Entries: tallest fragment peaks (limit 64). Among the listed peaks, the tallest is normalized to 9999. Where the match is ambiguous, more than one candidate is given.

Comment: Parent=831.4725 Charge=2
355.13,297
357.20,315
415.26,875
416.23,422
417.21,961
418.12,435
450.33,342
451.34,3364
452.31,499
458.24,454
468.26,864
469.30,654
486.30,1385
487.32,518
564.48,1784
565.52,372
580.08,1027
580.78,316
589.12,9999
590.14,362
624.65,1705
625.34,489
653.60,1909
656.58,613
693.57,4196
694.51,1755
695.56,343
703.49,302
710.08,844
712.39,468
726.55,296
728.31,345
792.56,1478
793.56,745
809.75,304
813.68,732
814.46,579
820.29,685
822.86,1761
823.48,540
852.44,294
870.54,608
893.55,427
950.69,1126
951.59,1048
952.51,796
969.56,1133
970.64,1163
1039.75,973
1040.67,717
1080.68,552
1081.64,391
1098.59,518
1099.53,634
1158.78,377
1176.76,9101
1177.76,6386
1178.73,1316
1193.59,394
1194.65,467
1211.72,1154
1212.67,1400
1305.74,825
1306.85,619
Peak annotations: y1 451.34 | y2 564.48 | y3 693.57 | y4 792.56 | y5 893.55 | y6 950.69 | y8 1176.76 | y8 2+ 589.12 | y9 1305.74 | y9 2+ 653.60 | y10 2+ 710.08 | b4 357.20 | b5 486.30 | b7 712.39 | b9 870.54 | b10 969.56 | b11 1098.59 | b12 1211.72 | y8-H2O 1158.78 | y8-H2O 2+ 580.08 | b5-H2O 468.26 | b9-H2O 852.44 | b11-H2O 1080.68 | b12-H2O 1193.59 | a5 458.24 | precursor-H2O 2+ 822.86 | y1 M+1 452.31 | b5 M+1 487.32 | y2 M+1 565.52 | y3 M+1 694.51 | y4 M+1 793.56 | b11-H2O M+1 1081.64 | y8 M+1 1177.76 | y9 M+1 1306.85
Top hit: GSVLEPEGTVEIK(+304.21)
Posterior probability: 0.99
Theoretical neutral mass: 1660.9208 Da
Error: +5.8 ppm
Matched intensity: 74%
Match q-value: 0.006
Organism: Homo sapiens

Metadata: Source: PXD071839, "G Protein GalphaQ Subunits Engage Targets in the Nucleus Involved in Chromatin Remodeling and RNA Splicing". Derived from Homo sapiens. The digesting enzyme was trypsin. Mass spectrometer Orbitrap Fusion, fragmentation CID. Fragment m/z values are accurate only to about 0.5.